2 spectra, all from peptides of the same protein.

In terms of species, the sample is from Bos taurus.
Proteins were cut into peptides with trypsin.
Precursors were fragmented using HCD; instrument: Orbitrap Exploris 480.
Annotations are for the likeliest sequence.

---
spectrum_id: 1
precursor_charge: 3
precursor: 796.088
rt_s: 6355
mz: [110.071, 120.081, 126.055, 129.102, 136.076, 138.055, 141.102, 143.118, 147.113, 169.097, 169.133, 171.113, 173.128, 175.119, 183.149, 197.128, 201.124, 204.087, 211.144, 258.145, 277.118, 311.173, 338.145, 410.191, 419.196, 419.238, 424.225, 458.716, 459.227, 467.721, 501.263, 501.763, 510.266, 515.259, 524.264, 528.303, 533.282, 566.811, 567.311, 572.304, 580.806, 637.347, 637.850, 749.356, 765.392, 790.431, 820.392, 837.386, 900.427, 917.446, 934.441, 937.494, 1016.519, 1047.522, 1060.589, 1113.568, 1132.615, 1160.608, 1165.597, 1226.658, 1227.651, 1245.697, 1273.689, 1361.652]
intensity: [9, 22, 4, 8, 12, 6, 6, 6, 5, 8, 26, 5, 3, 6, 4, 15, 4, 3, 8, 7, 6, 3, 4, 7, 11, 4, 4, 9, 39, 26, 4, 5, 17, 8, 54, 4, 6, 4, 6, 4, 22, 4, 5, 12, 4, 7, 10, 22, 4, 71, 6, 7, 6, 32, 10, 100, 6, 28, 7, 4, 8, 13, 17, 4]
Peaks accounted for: 175.12 [y1 +R] | 419.24 [y3 +PF] | 533.28 [y4 +N] | 749.36 [y6 +SE] | 820.39 [y7 +A] | 917.45 [y8 +P] | 459.23 [y8^2+] | 1016.52 [y9 +V] | 1113.57 [y10 +P] | 1226.66 [y11 +I] | 338.15 [b3 +EAH] | 837.39 [b7] | 419.20 [b7^2+] | 934.44 [b8 +P] | 467.72 [b8^2+] | 1047.52 [b9 +L] | 524.26 [b9^2+] | 1160.61 [b10 +I] | 580.81 [b10^2+] | 1273.69 [b11 +I] | 637.35 [b11^2+] | 900.43 [y8-NH3] | 410.19 [b7-H2O^2+] | 458.72 [b8-H2O^2+] | 515.26 [b9-H2O^2+] | 1132.62 [a10] | 1245.70 [a11] | 141.10 [int PA-CO] | 169.10 [int PA] | 169.13 [int PV-CO] | 183.15 [int PL-CO] | 197.13 [int PV] | 211.14 [int PL] | 110.07 [immonium H] | 120.08 [immonium F] | 637.85 [b11^2+ M+1]
Proposed peptides: {"EAHVREDPLIIPVPASENPFR": "98%"}

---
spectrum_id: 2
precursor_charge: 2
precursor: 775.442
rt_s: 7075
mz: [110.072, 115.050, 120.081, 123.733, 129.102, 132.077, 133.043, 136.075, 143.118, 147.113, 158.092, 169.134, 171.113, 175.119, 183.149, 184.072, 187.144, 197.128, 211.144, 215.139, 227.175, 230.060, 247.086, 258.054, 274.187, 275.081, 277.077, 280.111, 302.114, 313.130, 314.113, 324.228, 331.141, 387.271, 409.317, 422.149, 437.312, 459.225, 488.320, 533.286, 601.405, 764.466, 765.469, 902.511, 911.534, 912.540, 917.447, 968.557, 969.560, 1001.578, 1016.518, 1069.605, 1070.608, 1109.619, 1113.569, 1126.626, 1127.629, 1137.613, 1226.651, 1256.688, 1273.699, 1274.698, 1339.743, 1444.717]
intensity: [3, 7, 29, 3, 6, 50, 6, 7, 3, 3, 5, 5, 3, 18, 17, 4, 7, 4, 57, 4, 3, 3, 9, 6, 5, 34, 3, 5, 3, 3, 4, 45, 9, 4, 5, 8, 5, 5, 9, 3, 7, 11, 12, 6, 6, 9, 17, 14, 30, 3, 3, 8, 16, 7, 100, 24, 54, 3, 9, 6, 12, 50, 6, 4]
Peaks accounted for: 175.12 [y1 +R] | 533.29 [y4 +NPF] | 917.45 [y8] | 459.23 [y8^2+] | 1016.52 [y9 +V] | 1113.57 [y10 +P] | 1226.65 [y11 +I] | 1339.74 [y12 +I] | 211.14 [b2 +PL] | 324.23 [b3 +I] | 437.31 [b4 +I] | 158.09 [y1-NH3] | 183.15 [a2] | 409.32 [a4] | 120.08 [immonium F]
Proposed peptides: {"PLIIPVPASENPFR": "99%"}

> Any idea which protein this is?
Guanine nucleotide-binding protein subunit gamma (GNG4, A4IFL6).

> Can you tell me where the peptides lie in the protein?
EAHVREDPLIIPVPASENPFR (46-66), PLIIPVPASENPFR (53-66).

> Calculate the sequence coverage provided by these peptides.
21 of 75 residues; coverage 28%.